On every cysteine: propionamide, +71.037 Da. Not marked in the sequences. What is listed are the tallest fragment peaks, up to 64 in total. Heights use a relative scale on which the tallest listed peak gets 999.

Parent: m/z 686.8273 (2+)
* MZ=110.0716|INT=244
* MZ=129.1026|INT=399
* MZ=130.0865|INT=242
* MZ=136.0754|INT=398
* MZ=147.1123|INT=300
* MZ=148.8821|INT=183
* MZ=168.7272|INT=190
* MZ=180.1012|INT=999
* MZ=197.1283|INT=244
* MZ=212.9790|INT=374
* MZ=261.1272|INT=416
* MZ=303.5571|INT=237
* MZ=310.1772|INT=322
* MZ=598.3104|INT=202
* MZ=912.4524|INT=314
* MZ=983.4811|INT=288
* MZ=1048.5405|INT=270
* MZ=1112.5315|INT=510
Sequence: IM[+15.9949]EANM[+15.9949]DIIYK 99%
Molecular formula: C59H97N13O20S2 | Calculated monoisotopic mass: 1371.6414 Da | Mass error: -1.0 ppm | Intensity explained: 56% | Bonds covered: 5 of 10 | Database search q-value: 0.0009 | Protein: Mitochondrial calcium uniporter regulator 1 (MCUR1, A0AAA9SFZ7) | Location: 203-213 | Organism: Bos taurus
Peak assignments:
147.1123 → y1+ +K
310.1772 → y2+ +Y
912.4524 → y7+
983.4811 → y8+ +A
1112.5315 → y9+ +E
261.1272 → b2+ +IM[+15.9949]
129.1026 → y1-H2O+
130.0865 → y1-NH3+
197.1283 → b2-CH4SO+
136.0754 → Y immonium

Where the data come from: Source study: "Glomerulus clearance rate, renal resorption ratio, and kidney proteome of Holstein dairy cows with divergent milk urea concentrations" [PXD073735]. Taxon: Bos taurus. Experimental condition: strain: German Holstein; material: kidney cortex and medulla; medium: total mixed ration, 15% crude protein. The proteins had been digested by trypsin. Instrument of acquisition: Q Exactive HF.